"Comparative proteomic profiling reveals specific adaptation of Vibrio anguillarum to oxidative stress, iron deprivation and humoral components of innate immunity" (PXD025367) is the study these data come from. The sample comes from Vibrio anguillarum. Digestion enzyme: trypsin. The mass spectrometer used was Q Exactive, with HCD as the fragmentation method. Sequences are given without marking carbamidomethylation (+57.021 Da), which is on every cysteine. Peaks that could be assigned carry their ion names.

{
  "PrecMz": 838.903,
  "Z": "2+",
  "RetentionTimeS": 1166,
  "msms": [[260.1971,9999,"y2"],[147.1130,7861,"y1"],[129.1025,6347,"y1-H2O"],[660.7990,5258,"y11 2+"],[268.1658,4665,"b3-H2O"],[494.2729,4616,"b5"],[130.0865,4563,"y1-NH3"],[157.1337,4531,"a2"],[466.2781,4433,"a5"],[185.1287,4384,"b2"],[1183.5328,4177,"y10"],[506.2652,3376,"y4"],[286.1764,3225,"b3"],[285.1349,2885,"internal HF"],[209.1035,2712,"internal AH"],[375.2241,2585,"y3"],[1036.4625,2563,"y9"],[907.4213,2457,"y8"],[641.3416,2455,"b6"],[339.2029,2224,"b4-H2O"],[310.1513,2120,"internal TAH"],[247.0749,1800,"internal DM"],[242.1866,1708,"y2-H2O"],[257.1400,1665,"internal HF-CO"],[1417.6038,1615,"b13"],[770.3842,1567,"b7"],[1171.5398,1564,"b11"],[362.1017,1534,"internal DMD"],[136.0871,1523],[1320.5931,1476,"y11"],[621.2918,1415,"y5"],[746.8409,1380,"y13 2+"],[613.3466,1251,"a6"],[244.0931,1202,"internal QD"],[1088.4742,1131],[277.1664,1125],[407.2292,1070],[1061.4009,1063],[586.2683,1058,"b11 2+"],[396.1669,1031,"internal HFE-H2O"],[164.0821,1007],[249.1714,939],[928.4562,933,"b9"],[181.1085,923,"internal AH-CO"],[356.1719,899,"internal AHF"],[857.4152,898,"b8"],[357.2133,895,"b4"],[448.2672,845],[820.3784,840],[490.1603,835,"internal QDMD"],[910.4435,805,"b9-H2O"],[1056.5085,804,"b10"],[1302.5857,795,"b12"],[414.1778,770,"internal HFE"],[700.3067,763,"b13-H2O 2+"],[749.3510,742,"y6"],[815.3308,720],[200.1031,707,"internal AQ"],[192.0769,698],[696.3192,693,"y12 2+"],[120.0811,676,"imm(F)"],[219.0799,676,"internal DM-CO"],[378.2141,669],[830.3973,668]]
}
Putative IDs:
- ALTAHFESAQDMDLK - very strong
Molecular formula: C72H113N19O25S
Theoretical neutral mass: 1675.7876 Da
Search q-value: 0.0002
Protein match: Glucose-6-phosphate isomerase (pgi, A0AAW4B3J3)
Observed mass: 1675.791 Da